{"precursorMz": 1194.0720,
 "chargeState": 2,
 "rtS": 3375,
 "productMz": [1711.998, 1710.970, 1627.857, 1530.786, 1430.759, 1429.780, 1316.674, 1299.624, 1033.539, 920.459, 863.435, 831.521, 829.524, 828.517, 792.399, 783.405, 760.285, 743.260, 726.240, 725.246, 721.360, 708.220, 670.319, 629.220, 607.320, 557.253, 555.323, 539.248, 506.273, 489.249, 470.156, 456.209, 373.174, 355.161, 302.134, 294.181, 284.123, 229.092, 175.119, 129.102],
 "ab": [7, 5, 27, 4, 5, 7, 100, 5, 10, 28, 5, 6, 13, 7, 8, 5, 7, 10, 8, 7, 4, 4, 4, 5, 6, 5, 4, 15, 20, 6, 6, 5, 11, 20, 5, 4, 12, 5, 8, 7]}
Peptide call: SADGSNNNPTLPWLGAANTPYAR
P(correct): 0.99
Formula: C103H155N31O35; Matched intensity: 58%; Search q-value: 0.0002; Neutral mass: 2386.129 Da
Matched peaks: y12 1316.674, y9 920.459, y15 1627.857, y4 506.273, b8-NH3 743.260, y10 1033.539, y1 175.119, y7 792.399, b8 760.285, y5 607.320, y4-NH3 489.249, y8 863.435, int. NN 229.092, b7-NH3 629.220, y6 721.360

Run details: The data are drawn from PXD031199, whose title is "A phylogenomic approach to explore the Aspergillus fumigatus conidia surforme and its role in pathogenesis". Sample conditions: material: conidial surface peptides (trypsin shaving); medium: potato dextrose agar. Peptides were generated by digestion with trypsin. The instrument was Q Exactive HF.